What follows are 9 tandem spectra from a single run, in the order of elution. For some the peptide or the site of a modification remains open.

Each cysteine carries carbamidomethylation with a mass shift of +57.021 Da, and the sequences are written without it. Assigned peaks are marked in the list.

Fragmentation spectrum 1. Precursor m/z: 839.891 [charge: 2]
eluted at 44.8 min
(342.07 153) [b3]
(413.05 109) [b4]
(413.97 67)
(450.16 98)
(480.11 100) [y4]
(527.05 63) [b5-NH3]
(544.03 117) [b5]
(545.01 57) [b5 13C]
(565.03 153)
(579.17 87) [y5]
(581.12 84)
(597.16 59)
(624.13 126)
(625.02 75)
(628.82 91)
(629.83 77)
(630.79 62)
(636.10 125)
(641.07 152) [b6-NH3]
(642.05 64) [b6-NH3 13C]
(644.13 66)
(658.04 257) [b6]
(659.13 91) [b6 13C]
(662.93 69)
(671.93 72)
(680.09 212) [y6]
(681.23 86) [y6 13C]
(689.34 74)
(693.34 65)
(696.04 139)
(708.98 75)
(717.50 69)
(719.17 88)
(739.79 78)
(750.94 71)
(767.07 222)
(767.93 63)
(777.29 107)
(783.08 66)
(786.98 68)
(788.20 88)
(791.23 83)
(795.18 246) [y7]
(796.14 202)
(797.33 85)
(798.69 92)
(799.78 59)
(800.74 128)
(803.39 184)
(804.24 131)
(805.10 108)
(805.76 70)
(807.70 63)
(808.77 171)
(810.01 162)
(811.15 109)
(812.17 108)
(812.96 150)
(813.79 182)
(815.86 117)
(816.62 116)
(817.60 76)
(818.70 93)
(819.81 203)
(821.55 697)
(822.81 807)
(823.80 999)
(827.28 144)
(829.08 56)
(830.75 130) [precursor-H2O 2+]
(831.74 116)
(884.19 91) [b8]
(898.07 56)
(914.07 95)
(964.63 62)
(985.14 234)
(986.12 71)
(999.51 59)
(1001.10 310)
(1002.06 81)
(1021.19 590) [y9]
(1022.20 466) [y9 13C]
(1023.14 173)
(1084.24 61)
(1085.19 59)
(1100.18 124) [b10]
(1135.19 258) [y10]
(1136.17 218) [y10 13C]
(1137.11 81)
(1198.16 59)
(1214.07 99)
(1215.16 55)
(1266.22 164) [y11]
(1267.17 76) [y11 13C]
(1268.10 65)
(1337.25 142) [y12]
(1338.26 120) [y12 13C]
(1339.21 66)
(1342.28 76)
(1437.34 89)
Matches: {"NQVAMNPEN(deam)TVFDAK": "very strong"}
Observed mass: 1677.767 Da

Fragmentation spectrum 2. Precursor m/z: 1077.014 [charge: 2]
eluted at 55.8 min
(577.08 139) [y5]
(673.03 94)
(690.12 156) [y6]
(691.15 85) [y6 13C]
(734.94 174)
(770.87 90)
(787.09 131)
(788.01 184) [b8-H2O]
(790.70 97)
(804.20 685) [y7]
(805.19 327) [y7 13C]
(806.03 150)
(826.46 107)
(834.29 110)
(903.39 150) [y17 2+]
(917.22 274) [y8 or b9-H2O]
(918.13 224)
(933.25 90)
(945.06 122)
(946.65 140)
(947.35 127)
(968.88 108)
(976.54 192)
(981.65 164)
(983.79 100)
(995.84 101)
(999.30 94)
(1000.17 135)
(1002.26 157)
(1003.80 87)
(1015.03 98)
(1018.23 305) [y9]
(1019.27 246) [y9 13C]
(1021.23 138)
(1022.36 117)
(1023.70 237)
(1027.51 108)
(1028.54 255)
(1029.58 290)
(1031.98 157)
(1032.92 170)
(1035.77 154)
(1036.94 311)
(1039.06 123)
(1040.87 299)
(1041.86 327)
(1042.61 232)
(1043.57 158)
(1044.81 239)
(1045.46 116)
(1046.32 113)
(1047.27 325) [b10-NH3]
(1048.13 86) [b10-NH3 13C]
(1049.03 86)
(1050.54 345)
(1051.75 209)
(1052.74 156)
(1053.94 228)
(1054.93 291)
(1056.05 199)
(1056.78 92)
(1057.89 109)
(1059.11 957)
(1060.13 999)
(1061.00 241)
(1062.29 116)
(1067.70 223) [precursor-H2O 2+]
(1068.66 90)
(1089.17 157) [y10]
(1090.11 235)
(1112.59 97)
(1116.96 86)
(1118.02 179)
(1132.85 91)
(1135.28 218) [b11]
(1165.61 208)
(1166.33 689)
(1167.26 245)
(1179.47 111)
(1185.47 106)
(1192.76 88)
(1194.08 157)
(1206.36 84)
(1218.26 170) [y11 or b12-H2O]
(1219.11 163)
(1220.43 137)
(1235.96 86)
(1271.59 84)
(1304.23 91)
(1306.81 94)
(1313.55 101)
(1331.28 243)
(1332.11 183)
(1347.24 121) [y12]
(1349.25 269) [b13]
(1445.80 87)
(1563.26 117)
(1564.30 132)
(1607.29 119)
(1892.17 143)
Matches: {"FLSGGQSEEEATLNLNAMNK": "very strong"}
Observed mass: 2152.013 Da

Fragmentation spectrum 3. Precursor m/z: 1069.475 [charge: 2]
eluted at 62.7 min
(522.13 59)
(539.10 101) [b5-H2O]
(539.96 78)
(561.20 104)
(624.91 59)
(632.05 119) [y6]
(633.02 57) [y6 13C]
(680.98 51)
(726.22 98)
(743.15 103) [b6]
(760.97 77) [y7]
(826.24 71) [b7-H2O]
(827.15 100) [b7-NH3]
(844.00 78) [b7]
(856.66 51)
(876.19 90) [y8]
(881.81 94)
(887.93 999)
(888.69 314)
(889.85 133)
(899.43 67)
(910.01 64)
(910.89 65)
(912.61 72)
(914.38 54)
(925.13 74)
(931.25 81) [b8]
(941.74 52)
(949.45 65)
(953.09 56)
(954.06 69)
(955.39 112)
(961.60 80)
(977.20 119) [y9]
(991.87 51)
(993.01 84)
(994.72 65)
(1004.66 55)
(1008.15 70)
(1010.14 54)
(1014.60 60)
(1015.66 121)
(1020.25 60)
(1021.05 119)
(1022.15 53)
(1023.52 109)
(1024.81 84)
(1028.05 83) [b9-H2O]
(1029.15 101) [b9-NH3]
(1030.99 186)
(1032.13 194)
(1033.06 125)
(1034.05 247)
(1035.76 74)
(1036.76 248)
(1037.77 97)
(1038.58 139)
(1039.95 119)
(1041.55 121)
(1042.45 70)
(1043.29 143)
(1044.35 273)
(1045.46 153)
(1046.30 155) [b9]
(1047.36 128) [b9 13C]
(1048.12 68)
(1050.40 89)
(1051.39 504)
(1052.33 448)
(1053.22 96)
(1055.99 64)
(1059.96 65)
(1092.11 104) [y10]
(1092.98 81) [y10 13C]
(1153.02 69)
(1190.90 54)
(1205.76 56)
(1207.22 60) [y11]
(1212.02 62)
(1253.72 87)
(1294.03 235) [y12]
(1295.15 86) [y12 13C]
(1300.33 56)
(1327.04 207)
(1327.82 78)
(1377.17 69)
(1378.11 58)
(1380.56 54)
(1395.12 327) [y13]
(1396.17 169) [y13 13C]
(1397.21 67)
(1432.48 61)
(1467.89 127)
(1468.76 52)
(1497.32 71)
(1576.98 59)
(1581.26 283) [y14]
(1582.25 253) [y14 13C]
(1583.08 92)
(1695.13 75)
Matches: {"DNLTLWTSDN(deam)TDEAGDEIK": "strong"}
Observed mass: 2136.935 Da

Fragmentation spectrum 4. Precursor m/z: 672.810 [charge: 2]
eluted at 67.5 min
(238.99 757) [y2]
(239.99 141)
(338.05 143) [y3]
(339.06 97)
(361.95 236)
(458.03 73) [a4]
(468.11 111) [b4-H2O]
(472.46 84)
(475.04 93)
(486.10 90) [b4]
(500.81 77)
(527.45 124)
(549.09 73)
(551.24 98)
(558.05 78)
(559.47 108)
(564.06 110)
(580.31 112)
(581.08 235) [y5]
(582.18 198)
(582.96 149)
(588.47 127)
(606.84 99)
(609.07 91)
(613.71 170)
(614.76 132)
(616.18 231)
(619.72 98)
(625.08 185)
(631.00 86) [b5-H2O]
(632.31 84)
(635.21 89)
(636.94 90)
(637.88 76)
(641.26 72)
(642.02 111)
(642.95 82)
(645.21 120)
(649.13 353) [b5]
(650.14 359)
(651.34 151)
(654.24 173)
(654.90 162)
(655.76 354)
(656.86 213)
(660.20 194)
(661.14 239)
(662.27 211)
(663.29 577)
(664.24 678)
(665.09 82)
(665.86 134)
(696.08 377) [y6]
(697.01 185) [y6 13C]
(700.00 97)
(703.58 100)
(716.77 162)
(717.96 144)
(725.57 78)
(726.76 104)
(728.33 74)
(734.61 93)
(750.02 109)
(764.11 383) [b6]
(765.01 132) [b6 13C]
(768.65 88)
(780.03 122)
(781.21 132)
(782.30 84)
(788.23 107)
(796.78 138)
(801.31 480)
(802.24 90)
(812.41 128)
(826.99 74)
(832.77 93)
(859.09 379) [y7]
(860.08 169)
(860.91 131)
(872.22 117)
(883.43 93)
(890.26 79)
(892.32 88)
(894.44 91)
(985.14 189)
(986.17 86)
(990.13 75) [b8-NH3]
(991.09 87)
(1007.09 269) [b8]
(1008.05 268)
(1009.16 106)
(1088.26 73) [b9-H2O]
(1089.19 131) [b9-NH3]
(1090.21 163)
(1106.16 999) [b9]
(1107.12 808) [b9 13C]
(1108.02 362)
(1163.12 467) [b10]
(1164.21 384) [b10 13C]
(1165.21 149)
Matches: {"LVSWYDNEVGY": "very strong"}
Observed mass: 1343.605 Da

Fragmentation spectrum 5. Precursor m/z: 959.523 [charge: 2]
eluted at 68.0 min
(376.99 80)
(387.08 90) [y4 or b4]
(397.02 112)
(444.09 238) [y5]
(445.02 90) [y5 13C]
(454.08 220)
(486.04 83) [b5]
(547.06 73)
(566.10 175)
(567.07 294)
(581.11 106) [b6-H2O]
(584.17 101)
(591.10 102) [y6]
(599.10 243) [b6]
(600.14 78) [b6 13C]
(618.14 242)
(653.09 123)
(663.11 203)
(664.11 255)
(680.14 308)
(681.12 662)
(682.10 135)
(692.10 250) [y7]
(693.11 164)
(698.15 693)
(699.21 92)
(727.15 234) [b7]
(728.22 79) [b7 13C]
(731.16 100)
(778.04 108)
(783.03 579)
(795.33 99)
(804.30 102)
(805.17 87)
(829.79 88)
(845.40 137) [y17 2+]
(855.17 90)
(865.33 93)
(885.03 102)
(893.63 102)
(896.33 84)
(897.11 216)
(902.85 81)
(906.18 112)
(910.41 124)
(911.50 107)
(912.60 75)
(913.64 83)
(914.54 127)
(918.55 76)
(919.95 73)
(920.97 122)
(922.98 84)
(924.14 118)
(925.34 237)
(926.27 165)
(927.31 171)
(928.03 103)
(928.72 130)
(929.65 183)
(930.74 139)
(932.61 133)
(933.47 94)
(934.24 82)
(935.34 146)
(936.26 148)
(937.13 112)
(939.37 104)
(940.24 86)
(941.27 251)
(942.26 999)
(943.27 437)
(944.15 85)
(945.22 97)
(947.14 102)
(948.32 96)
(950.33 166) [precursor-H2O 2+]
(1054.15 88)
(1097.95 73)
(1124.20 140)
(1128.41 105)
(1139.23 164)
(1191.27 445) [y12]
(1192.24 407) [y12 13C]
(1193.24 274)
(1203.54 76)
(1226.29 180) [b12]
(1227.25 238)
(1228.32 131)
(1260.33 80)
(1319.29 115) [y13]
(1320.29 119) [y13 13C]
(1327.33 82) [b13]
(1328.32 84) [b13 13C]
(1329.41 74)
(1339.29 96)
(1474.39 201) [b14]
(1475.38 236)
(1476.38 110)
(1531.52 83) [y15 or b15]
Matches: {"VETGVLKPGM(ox)VVTFGPTGL": "weak", "VETGVIKPGM(ox)VVTFGPTGL": "weak"}
Observed mass: 1917.031 Da

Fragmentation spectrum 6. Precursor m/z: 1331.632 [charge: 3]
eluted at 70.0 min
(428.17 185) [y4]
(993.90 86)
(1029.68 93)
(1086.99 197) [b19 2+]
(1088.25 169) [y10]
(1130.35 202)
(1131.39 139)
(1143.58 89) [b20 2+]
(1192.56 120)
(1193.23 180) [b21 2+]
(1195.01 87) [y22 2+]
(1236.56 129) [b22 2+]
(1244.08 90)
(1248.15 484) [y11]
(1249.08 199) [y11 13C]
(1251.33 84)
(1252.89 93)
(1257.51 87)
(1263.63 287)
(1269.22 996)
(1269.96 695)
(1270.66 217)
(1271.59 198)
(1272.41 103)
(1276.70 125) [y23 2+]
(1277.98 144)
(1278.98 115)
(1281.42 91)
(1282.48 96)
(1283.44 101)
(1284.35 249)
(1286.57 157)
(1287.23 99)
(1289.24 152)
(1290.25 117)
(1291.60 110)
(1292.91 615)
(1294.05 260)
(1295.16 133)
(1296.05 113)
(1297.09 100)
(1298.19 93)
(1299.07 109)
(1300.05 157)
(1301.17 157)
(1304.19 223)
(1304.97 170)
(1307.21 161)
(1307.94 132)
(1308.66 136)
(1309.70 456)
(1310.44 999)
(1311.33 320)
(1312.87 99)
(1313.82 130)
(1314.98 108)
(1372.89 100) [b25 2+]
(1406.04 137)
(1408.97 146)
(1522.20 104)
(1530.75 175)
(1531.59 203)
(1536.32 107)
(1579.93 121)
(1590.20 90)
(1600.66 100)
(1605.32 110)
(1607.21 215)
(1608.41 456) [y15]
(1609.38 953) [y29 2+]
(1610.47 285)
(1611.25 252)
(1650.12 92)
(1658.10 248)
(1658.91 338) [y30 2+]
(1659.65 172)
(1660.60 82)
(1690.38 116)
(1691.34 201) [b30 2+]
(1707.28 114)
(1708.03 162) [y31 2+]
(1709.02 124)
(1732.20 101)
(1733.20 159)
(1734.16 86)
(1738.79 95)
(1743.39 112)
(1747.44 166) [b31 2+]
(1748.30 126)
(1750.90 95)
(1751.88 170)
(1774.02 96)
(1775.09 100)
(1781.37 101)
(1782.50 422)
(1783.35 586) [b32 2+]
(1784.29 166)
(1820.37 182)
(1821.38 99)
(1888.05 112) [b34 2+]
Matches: {"DAPM(ox)FVVGVNEHEYKPDLDIVSN(deam)ASCTTNCLAPLAK": "moderate", "DAPM(ox)FVVGVNEHEYKPDLDIVSNASCTTNCLAPLAK selected as M+1": "very weak"}
Observed mass: 3991.874 Da

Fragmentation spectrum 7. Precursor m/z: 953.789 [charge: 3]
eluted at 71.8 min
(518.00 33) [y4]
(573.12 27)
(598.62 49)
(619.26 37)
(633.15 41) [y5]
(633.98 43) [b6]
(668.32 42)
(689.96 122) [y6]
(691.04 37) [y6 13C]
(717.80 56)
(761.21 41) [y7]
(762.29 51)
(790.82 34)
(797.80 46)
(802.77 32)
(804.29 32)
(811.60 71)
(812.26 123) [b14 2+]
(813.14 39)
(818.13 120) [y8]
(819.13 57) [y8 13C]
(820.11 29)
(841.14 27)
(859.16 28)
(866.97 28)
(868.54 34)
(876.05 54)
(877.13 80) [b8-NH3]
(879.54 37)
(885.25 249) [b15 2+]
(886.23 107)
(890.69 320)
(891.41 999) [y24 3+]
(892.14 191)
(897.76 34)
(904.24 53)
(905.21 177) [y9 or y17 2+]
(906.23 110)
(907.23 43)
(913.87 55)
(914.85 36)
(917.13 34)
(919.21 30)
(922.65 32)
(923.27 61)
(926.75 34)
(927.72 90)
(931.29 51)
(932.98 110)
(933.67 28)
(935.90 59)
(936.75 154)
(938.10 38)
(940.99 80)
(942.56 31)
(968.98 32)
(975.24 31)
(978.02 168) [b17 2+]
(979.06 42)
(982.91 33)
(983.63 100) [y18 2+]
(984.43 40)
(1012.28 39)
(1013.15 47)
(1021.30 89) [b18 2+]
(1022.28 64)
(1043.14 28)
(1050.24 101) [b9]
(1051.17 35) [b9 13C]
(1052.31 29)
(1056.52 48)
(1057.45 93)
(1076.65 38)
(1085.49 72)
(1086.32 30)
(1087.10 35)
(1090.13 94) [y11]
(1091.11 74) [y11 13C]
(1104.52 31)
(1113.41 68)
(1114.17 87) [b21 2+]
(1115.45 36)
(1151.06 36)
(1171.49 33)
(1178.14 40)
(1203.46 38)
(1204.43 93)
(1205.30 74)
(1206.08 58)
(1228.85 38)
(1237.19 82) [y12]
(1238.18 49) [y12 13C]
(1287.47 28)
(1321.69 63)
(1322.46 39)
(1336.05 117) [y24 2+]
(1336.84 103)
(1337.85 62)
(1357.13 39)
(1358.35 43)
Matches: {"TSPYGQIFRPDNFVFGQSGAGN(deam)NWAK": "moderate", "TSPYGQIFRPDNFVFGQSGAGNN(deam)WAK": "very weak"}
Observed mass: 2858.345 Da

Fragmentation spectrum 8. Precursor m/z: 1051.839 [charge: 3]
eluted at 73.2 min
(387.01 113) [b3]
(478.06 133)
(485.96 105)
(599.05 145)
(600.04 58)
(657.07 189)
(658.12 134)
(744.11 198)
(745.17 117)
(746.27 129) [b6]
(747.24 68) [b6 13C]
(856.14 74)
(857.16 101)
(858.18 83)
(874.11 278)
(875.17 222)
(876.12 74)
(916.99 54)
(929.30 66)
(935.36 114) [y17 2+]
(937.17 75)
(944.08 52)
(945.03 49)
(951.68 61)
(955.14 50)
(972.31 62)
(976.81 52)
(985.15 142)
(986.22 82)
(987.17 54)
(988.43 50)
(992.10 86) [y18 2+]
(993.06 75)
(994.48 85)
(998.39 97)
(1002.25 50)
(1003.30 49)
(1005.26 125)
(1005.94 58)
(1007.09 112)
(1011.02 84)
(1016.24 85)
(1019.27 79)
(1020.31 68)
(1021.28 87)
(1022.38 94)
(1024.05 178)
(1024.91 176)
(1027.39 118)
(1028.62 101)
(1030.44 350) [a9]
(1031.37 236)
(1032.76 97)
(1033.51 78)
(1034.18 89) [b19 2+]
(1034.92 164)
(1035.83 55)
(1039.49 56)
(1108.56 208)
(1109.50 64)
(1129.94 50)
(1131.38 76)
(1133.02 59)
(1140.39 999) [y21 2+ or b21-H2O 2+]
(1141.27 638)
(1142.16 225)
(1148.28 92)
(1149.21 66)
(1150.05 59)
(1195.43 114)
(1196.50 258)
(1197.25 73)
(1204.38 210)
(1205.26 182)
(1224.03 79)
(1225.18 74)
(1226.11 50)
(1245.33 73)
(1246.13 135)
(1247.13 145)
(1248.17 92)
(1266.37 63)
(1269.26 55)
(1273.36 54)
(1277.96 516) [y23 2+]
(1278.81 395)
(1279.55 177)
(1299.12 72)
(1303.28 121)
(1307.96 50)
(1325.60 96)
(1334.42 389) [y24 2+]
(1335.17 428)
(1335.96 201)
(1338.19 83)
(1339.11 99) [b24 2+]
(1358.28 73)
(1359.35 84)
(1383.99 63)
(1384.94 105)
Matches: {"CPEVLFQPSLIGM(ox)EAAGIHETTYN(deam)SIMK": "weak", "CPEVLFQPSIIGM(ox)EAAGIHETTYN(deam)SIMK": "very weak"}
Observed mass: 3152.495 Da

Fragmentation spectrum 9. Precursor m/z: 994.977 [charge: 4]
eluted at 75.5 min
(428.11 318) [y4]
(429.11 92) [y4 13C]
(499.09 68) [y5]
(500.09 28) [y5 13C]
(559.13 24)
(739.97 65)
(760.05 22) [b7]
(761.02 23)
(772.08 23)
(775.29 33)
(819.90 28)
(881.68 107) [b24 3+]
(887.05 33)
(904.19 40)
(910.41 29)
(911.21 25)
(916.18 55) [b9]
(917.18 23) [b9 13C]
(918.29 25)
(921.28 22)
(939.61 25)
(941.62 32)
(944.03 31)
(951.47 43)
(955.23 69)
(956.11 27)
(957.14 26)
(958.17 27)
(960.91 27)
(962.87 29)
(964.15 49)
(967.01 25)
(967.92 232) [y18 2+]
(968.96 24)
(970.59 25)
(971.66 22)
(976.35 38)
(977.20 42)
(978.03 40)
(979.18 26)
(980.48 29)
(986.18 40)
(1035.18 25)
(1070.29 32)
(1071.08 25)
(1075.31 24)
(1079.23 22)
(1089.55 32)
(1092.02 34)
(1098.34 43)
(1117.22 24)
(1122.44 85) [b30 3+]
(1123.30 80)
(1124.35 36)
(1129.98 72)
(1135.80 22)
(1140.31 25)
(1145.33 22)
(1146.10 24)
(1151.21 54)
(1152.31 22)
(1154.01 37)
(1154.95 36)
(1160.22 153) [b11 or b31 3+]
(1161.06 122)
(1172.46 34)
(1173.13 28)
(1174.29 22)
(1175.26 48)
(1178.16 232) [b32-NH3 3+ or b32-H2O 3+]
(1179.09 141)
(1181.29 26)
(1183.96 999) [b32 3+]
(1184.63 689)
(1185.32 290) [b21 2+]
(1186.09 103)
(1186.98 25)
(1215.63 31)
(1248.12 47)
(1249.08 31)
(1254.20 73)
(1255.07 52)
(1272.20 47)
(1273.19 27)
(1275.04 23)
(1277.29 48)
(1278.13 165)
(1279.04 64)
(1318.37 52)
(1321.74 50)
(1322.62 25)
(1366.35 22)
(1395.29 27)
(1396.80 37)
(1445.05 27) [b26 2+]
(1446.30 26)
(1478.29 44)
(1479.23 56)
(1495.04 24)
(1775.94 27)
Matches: {"DAPMFVVGVN(deam)EHEYKPDLDIVSNASCTTNCLAPLAK": "weak", "DAPMFVVGVNEHEYKPDLDIVSNASCTTN(deam)CLAPLAK": "very weak", "DAPMFVVGVNEHEYKPDLDIVSNASCTTNCLAPLAK selected as M+1": "very weak"}
Observed mass: 3975.879 Da

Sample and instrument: enzyme=trypsin. The experiment used CID for fragmentation. MS2 resolution: low (0.5 m/z tolerance).